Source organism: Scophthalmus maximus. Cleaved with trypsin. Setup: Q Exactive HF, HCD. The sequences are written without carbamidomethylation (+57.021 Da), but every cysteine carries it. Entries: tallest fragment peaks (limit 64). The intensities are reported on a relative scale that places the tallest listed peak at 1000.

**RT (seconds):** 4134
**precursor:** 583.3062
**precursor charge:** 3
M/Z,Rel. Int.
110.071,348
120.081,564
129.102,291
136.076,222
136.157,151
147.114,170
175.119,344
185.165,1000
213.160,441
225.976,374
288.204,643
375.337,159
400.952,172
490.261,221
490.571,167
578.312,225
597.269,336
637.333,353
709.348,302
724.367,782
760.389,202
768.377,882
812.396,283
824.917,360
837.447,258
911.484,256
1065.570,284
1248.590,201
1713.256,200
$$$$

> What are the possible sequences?
VLAFDHDLLSFSDLR (0.99)

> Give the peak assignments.
y1 at 175.119, y2 at 288.204, y4 at 490.261, y5 at 637.333, y6 at 724.367, y7 at 837.447, y9 at 1065.570, y13++ at 768.377, y14++ at 824.917, b2 at 213.160, a2 at 185.165, imm(H) at 110.071, imm(F) at 120.081

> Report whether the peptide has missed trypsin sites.
None were missed.

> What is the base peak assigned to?
The peak at m/z 185.165 is assigned to a2, which represents the first 2 residues (VL), charge 1+, minus CO.

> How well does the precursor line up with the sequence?
The calculated m/z is 583.3053, so the error is +1.5 ppm.

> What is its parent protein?
Transmembrane protein 62 (tmem62, A0A2U9CJQ3), residues 296 to 310 (other genes whose proteins hold it: 1).